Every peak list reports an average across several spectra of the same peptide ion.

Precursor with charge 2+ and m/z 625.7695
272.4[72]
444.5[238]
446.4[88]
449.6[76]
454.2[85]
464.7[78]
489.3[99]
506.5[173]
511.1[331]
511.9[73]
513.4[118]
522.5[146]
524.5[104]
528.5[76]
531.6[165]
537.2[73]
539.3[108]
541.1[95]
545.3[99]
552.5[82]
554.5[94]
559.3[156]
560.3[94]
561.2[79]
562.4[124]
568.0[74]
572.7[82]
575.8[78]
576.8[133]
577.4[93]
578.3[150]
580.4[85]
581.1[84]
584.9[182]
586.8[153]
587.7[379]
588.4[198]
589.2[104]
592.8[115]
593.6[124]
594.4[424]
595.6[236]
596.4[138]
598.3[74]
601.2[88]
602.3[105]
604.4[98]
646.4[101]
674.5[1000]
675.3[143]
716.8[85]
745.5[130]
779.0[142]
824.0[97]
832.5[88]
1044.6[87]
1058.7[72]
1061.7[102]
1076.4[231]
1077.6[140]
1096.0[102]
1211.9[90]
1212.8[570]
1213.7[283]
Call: (ac)-M(ox)DNSAPDSLSR (confidence 99%)
Modified residues: acetylation on the N-terminus and oxidation on M1
Calculated mass: 1249.5245 Da
Bonds covered: 5 of 10
Protein's organism: Arabidopsis thaliana
Residues the ladder does not order: D2-N3, P6-S10
Identified fragments: y6+ 674.5, y7+ 745.5, y8+ 832.5, y10+ 1061.7, y10++ 531.6, b4+ 506.5, b10+ 1076.4, y10-NH3+ 1044.6, b4-NH3+ 489.3, b5-H2O+ 559.3, b10-H2O+ 1058.7, b5+ or y5+ 577.4

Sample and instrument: In terms of species, the sample is from Arabidopsis thaliana. The technique used to fragment the peptides was CID. Fragment m/z values are accurate only to about 0.5.